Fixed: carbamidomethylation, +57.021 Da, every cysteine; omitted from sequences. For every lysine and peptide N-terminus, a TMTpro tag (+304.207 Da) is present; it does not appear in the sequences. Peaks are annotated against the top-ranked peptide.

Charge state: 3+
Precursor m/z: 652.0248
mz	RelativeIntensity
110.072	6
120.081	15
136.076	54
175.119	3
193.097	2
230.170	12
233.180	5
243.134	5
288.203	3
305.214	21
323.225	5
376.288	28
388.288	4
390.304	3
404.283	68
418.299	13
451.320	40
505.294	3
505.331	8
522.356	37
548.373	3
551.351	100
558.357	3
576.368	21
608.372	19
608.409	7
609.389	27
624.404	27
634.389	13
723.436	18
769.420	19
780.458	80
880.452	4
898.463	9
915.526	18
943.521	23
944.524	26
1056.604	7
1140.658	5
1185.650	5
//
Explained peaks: y1+ 451.320, y2+ 522.356, y3+ 609.389, y4+ 769.420, y5+ 898.463, b1+ 418.299, b2+ 505.331, b3+ 576.368, b4+ 723.436, b5+ 780.458, b6+ 943.521, b7+ 1056.604, b8+ 1185.650, y5-H2O+ 880.452, b3-H2O+ 558.357, a1+ 390.304, a3+ 548.373, a6+ 915.526, LE internal 243.134, immonium F 120.081, immonium Y 136.076, intact tag 305.214, b6+ isotope 944.524
Candidates:
* ISAFGYLECSAK: 0.99
Modified residues: only the fixed ones; Calculated monoisotopic mass: 1953.0527 Da; Error: -0.1 ppm; Matched intensity: 60%; Backbone bonds with an ion: 11 of 11; Protein match: Transforming protein RhoA-like (LOC103048136, A0A9F2NAN6); Residues: 151-162

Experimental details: This sample is of Python bivittatus origin. Sample details: material: heart ventricle tissue; mixed: pooled feeding timepoints (TMT multiplex). Peptides were generated by digestion with trypsin. The instrument in this experiment was Q Exactive HF-X. Processing: isotope clusters collapsed and converted to charge 1; other peaks left as measured.